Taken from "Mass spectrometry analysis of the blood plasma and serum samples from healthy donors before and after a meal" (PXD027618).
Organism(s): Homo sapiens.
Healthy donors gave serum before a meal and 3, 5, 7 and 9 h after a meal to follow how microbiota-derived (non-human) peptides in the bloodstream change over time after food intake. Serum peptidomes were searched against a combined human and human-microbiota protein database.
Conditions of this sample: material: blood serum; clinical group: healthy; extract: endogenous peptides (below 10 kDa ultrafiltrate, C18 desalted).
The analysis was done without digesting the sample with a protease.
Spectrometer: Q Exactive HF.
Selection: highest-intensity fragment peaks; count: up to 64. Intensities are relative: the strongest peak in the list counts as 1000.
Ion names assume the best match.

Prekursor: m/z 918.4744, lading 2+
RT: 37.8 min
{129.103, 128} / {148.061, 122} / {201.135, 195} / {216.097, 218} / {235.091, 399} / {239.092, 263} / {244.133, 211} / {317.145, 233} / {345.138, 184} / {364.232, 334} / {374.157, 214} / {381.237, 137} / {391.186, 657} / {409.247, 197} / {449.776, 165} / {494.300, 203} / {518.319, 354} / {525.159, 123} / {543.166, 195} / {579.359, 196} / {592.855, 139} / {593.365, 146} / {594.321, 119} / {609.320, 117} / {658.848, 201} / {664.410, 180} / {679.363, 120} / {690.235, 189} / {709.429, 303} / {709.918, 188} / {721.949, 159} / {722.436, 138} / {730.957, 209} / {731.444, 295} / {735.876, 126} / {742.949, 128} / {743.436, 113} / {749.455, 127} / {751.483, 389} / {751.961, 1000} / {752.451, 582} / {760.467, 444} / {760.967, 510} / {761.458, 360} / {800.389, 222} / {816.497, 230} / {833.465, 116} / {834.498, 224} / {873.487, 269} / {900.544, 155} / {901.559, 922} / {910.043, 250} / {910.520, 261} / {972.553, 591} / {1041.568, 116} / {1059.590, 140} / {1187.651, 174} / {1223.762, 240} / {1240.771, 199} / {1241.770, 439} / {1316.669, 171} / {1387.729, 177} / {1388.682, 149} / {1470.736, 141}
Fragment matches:
148.061 y1
235.091 y2
364.232 b3
594.321 b11++
658.848 b12++
735.876 b14-H2O++
873.487 b8
972.553 b9
1041.568 b10-H2O
1059.590 b10
1187.651 b11
1316.669 b12
1387.729 b13
1470.736 b14-H2O
Peptide call: LLHPSPDLVSQEATLSE (confidence 99%)
Error: +1.6 ppm | Bond coverage: 9 of 16 | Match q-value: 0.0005 | Taxon: Homo sapiens | Order taken from the database: L1-H3, P4-L8, T14-L15